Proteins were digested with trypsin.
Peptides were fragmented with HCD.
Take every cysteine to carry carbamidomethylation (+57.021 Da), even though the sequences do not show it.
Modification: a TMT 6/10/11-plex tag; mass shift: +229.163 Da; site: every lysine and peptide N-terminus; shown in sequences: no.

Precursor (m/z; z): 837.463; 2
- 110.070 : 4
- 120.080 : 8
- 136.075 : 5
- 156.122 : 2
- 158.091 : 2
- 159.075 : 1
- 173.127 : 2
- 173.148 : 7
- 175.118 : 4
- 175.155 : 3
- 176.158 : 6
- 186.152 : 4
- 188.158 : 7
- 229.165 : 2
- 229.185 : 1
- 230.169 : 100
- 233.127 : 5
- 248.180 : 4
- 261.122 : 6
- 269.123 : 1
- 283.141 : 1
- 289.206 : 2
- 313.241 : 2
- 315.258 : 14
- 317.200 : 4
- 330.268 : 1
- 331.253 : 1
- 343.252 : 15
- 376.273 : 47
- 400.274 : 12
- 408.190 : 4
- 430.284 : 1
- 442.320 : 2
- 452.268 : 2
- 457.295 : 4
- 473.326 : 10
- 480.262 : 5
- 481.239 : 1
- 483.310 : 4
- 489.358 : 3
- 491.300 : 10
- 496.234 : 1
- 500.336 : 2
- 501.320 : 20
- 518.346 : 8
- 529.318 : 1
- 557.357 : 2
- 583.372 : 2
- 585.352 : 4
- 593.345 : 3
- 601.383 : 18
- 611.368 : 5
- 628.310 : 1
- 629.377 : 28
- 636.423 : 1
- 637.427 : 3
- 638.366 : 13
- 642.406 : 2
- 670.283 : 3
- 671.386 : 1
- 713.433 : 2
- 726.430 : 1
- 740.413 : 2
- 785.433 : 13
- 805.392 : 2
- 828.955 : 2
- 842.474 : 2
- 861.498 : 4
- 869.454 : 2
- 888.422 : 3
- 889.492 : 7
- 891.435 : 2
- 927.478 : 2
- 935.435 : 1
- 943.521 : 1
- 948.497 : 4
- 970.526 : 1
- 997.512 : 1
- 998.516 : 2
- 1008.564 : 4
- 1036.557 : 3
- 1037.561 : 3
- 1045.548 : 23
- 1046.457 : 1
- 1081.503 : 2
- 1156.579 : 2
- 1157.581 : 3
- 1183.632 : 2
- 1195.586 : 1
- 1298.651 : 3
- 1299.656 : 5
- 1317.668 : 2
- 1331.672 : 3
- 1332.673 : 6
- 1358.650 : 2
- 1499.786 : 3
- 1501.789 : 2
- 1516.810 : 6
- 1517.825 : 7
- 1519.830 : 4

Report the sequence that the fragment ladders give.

For the precursor at m/z 837.463 in charge state 2+, the neutral mass is 1672.911 Da.

The y ladder begins at 19.018 (water plus a proton) and is read from the C-terminus:
y1 376.273: +357.255 = K(+229.16)
y2 491.300: +115.027 = D
y3 638.366: +147.066 = F
y4 785.433: +147.067 = F
y5 948.497: +163.064 = Y
y6 1045.548: +97.051 = P
y ion 1331.672: +286.124 = an unassigned stretch
Last y -> MH+ (whole peptide): 342.25 = L/I with the terminal +229.16

Take a proton (1.007) as the start and read the b series from the N-terminus:
b1 343.252: +342.245 = L/I with the terminal +229.16
b2 400.274: +57.022 = G
b3 501.320: +101.046 = T
b4 629.377: +128.057 = Q
b5 726.430: +97.053 = P
b6 889.492: +163.062 = Y
b7 1036.557: +147.065 = F
b8 1183.632: +147.075 = F
b9 1298.651: +115.019 = D
Final b -> MH+ less water: 357.26 = K(+229.16)

Spectrum assigned to LGTQPYFFDK (calc. 1672.923 Da). The ladders do not distinguish L from I.

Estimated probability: 99%
Labelled peaks: 120.080 -> F immonium, 136.075 -> Y immonium, 159.075 -> int. GT, 230.169 -> whole tag, 233.127 -> int. PY-CO, 261.122 -> int. PY, 315.258 -> a1, 343.252 -> b1, 376.273 -> y1, 400.274 -> b2, 408.190 -> int. PYF, 473.326 -> a3, 483.310 -> b3-H2O, 491.300 -> y2, 501.320 -> b3, 601.383 -> a4, 611.368 -> b4-H2O, 629.377 -> b4, 638.366 -> y3, 670.283 -> int. PYFFD, 726.430 -> b5, 785.433 -> y4, 828.955 -> parent-NH3++, 861.498 -> a6, 889.492 -> b6, 948.497 -> y5, 1008.564 -> a7, 1036.557 -> b7, 1037.561 -> b7 iso1, 1045.548 -> y6, 1156.579 -> y7-NH3, 1157.581 -> y7-NH3 iso1, 1183.632 -> b8, 1298.651 -> b9, 1331.672 -> y9